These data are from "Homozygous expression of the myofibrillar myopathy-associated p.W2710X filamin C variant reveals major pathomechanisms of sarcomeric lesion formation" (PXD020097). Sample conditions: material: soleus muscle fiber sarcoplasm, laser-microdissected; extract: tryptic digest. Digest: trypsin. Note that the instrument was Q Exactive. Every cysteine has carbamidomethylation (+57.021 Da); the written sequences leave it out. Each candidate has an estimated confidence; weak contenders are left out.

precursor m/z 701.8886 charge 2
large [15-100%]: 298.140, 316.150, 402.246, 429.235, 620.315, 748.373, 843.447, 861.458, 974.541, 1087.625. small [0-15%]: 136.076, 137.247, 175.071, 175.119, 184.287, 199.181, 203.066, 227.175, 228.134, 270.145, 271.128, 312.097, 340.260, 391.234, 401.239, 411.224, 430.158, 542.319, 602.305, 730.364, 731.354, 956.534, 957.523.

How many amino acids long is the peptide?
Its length is 11 residues.

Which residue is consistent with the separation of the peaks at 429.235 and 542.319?
It works out to 113.084, which fits leucine or isoleucine (L/I) (residue mass 113.084).

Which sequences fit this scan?
DSLLIIQW[Dioxidation]NIR 0.90

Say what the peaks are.
a2 at 175.07, y1 at 175.12, int(LL-CO) at 199.18, b2 at 203.07, int(LL) at 227.18, int(NI) at 228.13, b3-H2O at 298.14, b3 at 316.15, int(LLI) at 340.26, a4 at 401.24, y3 at 402.25, b4-H2O at 411.22, b4 at 429.24, b5 at 542.32, y4-H2O at 602.31, y4 at 620.32, y5-NH3 at 731.35, y5 at 748.37, y6 at 861.46, y7-NH3 at 957.52, y7 at 974.54, y8 at 1087.63

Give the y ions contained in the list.
y1, y3, y4, y5, y6, y7 and y8.

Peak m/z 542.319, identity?
The annotation at m/z 542.319 is b5, which stands for the first 5 residues (DSLLI), charge 1+.